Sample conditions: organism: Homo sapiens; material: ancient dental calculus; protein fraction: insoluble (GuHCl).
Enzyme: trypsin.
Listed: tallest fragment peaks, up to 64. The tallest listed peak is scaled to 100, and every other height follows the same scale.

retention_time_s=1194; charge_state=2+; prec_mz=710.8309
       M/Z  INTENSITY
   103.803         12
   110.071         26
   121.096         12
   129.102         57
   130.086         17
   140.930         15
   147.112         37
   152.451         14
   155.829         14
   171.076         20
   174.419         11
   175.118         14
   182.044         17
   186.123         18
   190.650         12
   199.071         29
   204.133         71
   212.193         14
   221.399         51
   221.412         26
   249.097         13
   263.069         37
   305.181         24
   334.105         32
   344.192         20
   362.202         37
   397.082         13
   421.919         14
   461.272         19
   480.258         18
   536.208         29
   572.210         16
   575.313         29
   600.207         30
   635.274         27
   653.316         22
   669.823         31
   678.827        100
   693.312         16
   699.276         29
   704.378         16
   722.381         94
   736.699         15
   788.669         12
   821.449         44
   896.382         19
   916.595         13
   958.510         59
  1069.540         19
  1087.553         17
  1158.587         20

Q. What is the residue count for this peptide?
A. 13 residues in total.

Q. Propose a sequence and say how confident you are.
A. DM[+15.9949]AEHVFNVGTGK
Confidence: 99%

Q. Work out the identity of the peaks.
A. 110.071 is imm. H, 129.102 is y1-H2O, 130.086 is y1-NH3, 147.112 is y1, 186.123 is y2-H2O, 199.071 is b2-CH4SO, 204.133 is y2, 263.069 is b2, 305.181 is y3, 334.105 is b3, 344.192 is y4-H2O, 362.202 is y4, 461.272 is y5, 536.208 is b5-CH4SO, 572.210 is a5, 575.313 is y6, 600.207 is b5, 635.274 is b6-CH4SO, 653.316 is y12²⁺, 678.827 is parent-CH4SO²⁺, 699.276 is b6, 704.378 is y7-H2O, 722.381 is y7, 821.449 is y8, 896.382 is b8-CH4SO, 958.510 is y9, 1069.540 is y10-H2O, 1087.553 is y10, 1158.587 is y11

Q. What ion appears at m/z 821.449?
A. mz=821.449; ion=y8; description=the last 8 residues (VFNVGTGK), charge 1+

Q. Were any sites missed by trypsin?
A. None present.

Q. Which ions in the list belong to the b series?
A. b2, b3, b5 and b6.